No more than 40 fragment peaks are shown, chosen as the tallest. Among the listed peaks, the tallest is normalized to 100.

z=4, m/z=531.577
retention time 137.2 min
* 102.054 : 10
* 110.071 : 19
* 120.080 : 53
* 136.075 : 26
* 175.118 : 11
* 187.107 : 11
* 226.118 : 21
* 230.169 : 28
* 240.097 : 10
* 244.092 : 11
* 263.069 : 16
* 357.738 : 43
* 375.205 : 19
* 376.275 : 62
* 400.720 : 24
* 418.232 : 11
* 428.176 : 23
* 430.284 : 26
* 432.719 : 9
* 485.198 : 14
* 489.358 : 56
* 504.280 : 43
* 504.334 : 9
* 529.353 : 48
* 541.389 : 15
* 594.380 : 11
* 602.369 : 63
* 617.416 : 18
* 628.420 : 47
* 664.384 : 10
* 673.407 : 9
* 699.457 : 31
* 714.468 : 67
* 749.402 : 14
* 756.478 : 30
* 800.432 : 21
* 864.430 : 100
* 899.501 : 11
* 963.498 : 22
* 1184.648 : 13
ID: [TMT6plex]-VTVVAGPSQDIIPQLK[TMT6plex]
Assignment confidence: high, 99%
Calculated mass: 2122.2767 Da; Matched intensity: 46%; Bonds covered: 9 of 15; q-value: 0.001; Source protein: catechol O-methyltransferase (COMT, A0ABI7ZGY3); Position in protein: 159-174; Taxon: Felis catus; Precursor neutral mass: 2122.279 Da; Residues whose order the peaks leave open: V1-T2, P7-I12
Ions assigned:
* 102.054 : 10 none
* 110.071 : 19 none
* 120.080 : 53 none
* 136.075 : 26 none
* 175.118 : 11 none
* 187.107 : 11 none
* 226.118 : 21 internal AGP
* 230.169 : 28 cleaved tag
* 240.097 : 10 none
* 244.092 : 11 none
* 263.069 : 16 none
* 357.738 : 43 y4^2
* 375.205 : 19 none
* 376.275 : 62 y1
* 400.720 : 24 none
* 418.232 : 11 none
* 428.176 : 23 internal PSQD
* 430.284 : 26 b2
* 432.719 : 9 none
* 485.198 : 14 none
* 489.358 : 56 y2
* 504.280 : 43 none
* 504.334 : 9 none
* 529.353 : 48 b3
* 541.389 : 15 none
* 594.380 : 11 none
* 602.369 : 63 none
* 617.416 : 18 y3
* 628.420 : 47 b4
* 664.384 : 10 none
* 673.407 : 9 none
* 699.457 : 31 b5
* 714.468 : 67 y4
* 749.402 : 14 none
* 756.478 : 30 b6
* 800.432 : 21 none
* 864.430 : 100 none
* 899.501 : 11 none
* 963.498 : 22 none
* 1184.648 : 13 none

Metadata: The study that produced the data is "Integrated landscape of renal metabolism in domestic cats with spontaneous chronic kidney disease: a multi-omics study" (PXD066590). The sample is from Felis catus. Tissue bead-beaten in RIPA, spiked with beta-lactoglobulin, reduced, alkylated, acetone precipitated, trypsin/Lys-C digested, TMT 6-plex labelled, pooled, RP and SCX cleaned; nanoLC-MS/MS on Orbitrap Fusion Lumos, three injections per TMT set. Sample conditions: material: kidney cortex. Proteins were proteolysed with trypsin. The instrument in this experiment was Orbitrap Fusion Lumos.